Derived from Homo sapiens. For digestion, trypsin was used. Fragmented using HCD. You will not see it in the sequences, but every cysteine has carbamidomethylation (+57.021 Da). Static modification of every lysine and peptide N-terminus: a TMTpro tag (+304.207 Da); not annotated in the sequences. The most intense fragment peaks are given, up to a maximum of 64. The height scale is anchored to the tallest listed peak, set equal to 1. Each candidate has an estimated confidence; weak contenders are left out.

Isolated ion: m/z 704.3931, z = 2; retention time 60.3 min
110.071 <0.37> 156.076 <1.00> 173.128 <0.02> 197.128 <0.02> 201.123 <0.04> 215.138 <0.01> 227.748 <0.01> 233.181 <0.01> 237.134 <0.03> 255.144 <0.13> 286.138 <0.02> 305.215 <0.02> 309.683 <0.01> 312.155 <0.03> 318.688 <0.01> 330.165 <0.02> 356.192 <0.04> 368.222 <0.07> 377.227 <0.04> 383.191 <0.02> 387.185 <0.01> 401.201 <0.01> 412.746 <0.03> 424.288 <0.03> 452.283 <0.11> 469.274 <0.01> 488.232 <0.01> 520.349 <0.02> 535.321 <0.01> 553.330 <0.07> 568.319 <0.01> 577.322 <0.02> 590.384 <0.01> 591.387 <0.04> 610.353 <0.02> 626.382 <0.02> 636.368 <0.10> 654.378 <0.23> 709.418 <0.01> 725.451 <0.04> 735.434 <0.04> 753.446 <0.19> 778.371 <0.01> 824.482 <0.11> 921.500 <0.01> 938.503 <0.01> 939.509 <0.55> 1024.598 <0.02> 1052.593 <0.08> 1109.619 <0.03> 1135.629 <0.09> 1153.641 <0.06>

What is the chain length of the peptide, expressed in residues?
It has 10 residues.

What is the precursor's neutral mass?
1406.772 Da [(m/z − 1.00728) × 2].

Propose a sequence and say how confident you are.
FTTVADITVH, probability 99%

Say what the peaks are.
110.07 is immonium H, 156.08 is y1, 173.13 is internal TV-CO, 197.13 is internal IT-H2O, 201.12 is internal TV, 215.14 is internal IT, 237.13 is y2-H2O, 255.14 is y2, 286.14 is internal VAD, 305.22 is whole tag, 312.16 is internal DIT-H2O, 330.17 is internal DIT, 356.19 is y3, 387.19 is internal TVAD, 401.20 is internal ADIT, 424.29 is a1, 452.28 is b1, 469.27 is y4, 535.32 is b2-H2O, 553.33 is b2, 626.38 is a3, 636.37 is b3-H2O, 654.38 is b3, 725.45 is a4, 735.43 is b4-H2O, 753.45 is b4, 824.48 is b5, 921.50 is b6-H2O, 939.51 is b6, 1024.60 is a7, 1052.59 is b7, 1135.63 is b8-H2O, 1153.64 is b8